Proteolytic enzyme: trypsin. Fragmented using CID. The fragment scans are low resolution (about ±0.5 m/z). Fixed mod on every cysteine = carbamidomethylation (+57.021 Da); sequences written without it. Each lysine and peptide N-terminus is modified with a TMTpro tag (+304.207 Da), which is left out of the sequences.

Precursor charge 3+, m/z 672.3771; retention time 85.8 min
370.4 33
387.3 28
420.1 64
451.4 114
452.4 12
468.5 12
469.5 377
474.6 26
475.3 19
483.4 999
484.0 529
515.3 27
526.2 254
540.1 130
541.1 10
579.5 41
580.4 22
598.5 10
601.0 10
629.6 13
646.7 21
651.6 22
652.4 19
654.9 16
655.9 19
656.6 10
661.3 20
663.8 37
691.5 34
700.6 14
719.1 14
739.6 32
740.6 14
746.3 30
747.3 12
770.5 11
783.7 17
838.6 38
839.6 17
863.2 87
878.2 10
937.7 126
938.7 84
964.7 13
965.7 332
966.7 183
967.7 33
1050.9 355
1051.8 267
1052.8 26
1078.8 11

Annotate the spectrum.
- 451.4: y1 +K
- 579.5: y2 +Q
- 739.6: y3 +C
- 370.4: y3(2+)
- 965.7: y5 +PE
- 483.4: y5(2+)
- 540.1: y6(2+) +I
- 691.5: b4
- 838.6: b5 +F
- 937.7: b6 +V
- 469.5: b6(2+)
- 1050.9: b7 +I
- 526.2: b7(2+)
- 452.4: y1 iso1
- 740.6: y3 iso1
- 839.6: b5 iso1
- 938.7: b6 iso1
- 966.7: y5 iso1
- 1051.8: b7 iso1

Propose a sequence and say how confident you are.
AVTDFVIPECQK
P(correct): 99%
Competing matches: none found

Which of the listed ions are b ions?
b4, b5, b6 and b7.

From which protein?
Mis18-binding protein 1 (MIS18BP1, Q6P0N0), residues 677 to 688.

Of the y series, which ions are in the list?
y1, y2, y3, y5 and y6.